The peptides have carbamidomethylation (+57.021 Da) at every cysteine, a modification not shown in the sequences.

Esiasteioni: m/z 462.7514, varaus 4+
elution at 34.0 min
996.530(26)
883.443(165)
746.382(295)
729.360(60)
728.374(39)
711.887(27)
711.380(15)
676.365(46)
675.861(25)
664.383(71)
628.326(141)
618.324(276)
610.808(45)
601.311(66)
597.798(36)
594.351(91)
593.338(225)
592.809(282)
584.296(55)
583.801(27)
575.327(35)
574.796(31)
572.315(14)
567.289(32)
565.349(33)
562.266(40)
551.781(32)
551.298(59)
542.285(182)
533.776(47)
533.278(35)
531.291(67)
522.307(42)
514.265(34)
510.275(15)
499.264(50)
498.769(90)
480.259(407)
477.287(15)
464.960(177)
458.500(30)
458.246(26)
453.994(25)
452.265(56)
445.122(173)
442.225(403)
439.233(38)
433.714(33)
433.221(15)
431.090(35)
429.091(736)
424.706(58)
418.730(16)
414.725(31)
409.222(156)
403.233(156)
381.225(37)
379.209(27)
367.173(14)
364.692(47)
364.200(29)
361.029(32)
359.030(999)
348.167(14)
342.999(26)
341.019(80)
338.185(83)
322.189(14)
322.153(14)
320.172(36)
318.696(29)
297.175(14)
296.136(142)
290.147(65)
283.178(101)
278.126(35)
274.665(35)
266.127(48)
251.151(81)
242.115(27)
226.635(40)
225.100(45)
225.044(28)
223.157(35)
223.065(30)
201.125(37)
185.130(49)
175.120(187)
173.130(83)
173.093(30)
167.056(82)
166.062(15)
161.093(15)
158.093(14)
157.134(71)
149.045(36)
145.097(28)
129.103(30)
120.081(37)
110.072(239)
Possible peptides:
* ASHLALATSIHQSQLDR 0.99
Mods: none; Chemical formula: C78H130N26O26; Mass error: +6.2 ppm; Bonds covered: 14 of 16; Source protein: TNF receptor-associated factor 1 (TRAF1, Q13077); Protein positions: 210-226; Precursor neutral mass: 1846.976 Da; Residues the ladder does not order: A1-H3
Matched peaks: {"175.120": "y1 +R", "290.147": "y2 +D", "403.233": "y3 +L", "531.291": "y4 +Q", "618.324": "y5 +S", "746.382": "y6 +Q", "883.443": "y7 +H", "442.225": "y7^2+", "996.530": "y8 +I", "498.769": "y8^2+", "542.285": "y9^2+ +S", "592.809": "y10^2+ +T", "628.326": "y11^2+ +A", "296.136": "b3 +ASH", "409.222": "b4 +L", "480.259": "b5 +A", "593.338": "b6 +L", "297.175": "b6^2+", "664.383": "b7 +A", "158.093": "y1-NH3", "514.265": "y4-NH3", "728.374": "y6-H2O", "729.360": "y6-NH3", "364.692": "y6-H2O^2+", "433.221": "y7-H2O^2+", "433.714": "y7-NH3^2+", "533.278": "y9-H2O^2+", "533.776": "y9-NH3^2+", "583.801": "y10-H2O^2+", "584.296": "y10-NH3^2+", "675.861": "y12-H2O^2+", "711.380": "y13-H2O^2+", "278.126": "b3-H2O", "575.327": "b6-H2O", "381.225": "a4", "452.265": "a5", "565.349": "a6", "458.246": "parent-H2O^4+", "458.500": "parent-NH3^4+", "145.097": "internal-AT-CO", "157.134": "internal-LA-CO", "173.093": "internal-AT", "173.130": "internal-SI-CO", "185.130": "internal-LA", "201.125": "internal-SI", "223.157": "internal-HL-CO", "225.100": "internal-SH", "251.151": "internal-HL", "266.127": "internal-HQ", "320.172": "internal-SHL-H2O", "322.189": "internal-HLA", "338.185": "internal-SHL", "379.209": "internal-IHQ", "439.233": "internal-TSIH", "110.072": "imm. H"}

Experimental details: The sample material stems from Homo sapiens. Precursor fragmentation: HCD.